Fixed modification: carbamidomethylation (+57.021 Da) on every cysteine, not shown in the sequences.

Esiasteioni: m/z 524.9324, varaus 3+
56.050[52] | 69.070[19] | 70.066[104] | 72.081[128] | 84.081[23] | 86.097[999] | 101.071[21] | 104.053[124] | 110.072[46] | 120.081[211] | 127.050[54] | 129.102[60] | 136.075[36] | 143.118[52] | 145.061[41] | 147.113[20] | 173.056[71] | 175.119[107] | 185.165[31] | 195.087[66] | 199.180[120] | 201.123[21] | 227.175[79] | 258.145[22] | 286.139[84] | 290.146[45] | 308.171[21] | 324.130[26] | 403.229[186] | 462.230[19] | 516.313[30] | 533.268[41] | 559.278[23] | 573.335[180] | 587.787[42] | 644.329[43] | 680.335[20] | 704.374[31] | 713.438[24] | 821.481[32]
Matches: {"GDILGHEFMGIIDR": "99%"}
Molecular formula: C69H109N19O21S; Theoretical neutral mass: 1571.7766 Da; Matched intensity: 77%; Cleavages seen: 10 of 13; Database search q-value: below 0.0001; Species: Cryptococcus neoformans; Observed mass: 1571.775 Da; Residues the ladder does not order: G1-D2, H6-F8
Fragment ions: 175.12 = y1, 290.15 = y2, 403.23 = y3, 516.31 = y4, 573.34 = y5, 704.37 = y6, 559.28 = y9++, 587.79 = y10++, 644.33 = y11++, 173.06 = b2, 286.14 = b3, 145.06 = a2, 258.15 = a3, 195.09 = GH internal, 199.18 = IL-CO internal, 227.18 = IL internal, 308.17 = LGH internal, 324.13 = GHE internal, 86.10 = L/I immonium, 104.05 = M immonium, 110.07 = H immonium, 120.08 = F immonium

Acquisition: The sample derives from Cryptococcus neoformans VNI. The sample: strain: clinical isolate 2807 (VNI); material: cytoplasmic protein extract of yeast cells; medium: minimal medium. enzyme=trypsin. Instrument of acquisition: Q Exactive HF.